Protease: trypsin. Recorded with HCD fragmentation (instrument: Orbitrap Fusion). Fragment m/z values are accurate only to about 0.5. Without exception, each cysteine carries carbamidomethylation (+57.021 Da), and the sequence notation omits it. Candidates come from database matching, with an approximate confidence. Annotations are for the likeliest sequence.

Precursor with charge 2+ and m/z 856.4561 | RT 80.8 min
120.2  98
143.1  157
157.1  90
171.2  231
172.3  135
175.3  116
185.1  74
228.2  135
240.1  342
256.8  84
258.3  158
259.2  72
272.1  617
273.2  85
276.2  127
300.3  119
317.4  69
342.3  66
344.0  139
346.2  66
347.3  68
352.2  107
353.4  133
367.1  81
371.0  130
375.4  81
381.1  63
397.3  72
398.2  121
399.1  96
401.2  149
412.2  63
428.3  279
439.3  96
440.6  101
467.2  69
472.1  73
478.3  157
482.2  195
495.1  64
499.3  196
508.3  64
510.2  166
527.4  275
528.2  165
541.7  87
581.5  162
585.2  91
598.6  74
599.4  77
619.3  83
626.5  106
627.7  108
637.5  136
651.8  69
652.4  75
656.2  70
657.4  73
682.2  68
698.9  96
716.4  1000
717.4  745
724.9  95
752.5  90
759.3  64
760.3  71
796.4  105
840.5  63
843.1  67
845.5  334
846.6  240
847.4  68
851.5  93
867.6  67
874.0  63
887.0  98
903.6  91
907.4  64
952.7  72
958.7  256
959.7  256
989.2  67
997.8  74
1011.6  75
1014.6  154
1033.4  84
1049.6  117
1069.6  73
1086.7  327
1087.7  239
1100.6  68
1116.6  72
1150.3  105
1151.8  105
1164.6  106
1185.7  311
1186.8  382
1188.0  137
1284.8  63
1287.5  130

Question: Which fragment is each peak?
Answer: y1 at 175.3, y3 at 401.2, y5 at 619.3, y6 at 716.4, y7 at 845.5, y8 at 958.7, y9 at 1086.7, y10 at 1185.7, y11 at 1284.8, b2 at 171.2, b3 at 300.3, b4 at 428.3, b5 at 527.4, b6 at 626.5, b8 at 867.6, b11 at 1164.6, y1-H2O at 157.1, y9-NH3 at 1069.6, b5-NH3 at 510.2, a2 at 143.1, a5 at 499.3, a6 at 598.6, y2 or a3 at 272.1, imm F at 120.2, y9 isotope at 1087.7

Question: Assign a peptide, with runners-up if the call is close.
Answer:
1) GLEQVVQLEPAFEPR, 0.99

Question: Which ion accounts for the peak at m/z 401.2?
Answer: m/z 401.2: y3, the last 3 residues (EPR), charge 1+.

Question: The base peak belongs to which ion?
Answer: That peak, m/z 716.4, is y6: the last 6 residues (PAFEPR), charge 1+.

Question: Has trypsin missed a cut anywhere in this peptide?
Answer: No.

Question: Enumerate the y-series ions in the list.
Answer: y1, y3, y5, y6, y7, y8, y9, y10 and y11.